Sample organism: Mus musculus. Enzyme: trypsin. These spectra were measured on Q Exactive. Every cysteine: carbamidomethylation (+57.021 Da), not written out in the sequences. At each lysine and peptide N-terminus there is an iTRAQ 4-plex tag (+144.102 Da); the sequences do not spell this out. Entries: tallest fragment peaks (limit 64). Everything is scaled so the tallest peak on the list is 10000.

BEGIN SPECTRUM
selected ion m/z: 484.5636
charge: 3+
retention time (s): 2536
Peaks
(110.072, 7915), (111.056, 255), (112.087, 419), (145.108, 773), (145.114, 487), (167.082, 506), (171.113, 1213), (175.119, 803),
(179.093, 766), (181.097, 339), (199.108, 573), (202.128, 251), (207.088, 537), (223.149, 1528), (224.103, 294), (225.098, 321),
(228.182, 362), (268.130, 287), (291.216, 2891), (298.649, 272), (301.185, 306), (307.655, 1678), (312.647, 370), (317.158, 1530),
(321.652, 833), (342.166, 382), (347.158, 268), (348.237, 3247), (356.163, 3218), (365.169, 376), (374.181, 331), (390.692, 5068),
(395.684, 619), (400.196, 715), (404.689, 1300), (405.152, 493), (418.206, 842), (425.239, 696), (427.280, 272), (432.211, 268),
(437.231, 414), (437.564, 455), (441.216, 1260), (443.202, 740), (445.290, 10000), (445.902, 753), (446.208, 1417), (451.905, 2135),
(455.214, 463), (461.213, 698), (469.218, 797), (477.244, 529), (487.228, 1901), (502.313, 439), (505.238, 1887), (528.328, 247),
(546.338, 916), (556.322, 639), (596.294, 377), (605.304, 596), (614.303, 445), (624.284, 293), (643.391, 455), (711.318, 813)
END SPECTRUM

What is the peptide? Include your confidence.
GDTSHS(ph)PTPGK, 99%

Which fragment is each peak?
110.072 [Imm-H] | 145.108 [whole tag] | 171.113 [internal-PT-CO] | 181.097 [internal-PT-H2O] | 199.108 [internal-PT] | 202.128 [b1] | 207.088 [internal-SH-H2O] | 223.149 [y3^2+] | 225.098 [internal-SH] | 291.216 [y1] | 312.647 [b5-H2O^2+] | 317.158 [b2] | 321.652 [b5^2+] | 348.237 [y2] | 356.163 [b6-H3PO4^2+] | 400.196 [b3-H2O] | 404.689 [b7-H3PO4^2+] | 405.152 [b6^2+] | 418.206 [b3] | 425.239 [y7-H3PO4^2+] | 427.280 [y3-H2O] | 445.290 [y3] | 451.905 [precursor-H3PO4^3+] | 455.214 [b8-H3PO4^2+] | 477.244 [a4] | 487.228 [b4-H2O] | 505.238 [b4] | 528.328 [y4-H2O] | 546.338 [y4] | 624.284 [b5-H2O] | 643.391 [y5] | 711.318 [b6-H3PO4]

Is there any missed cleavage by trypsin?
Missed cleavages: none.

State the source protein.
CTTNBP2 N-terminal-like protein (Cttnbp2nl, Q99LJ0), residues 543 to 553.

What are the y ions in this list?
y1, y2, y3, y4 and y5.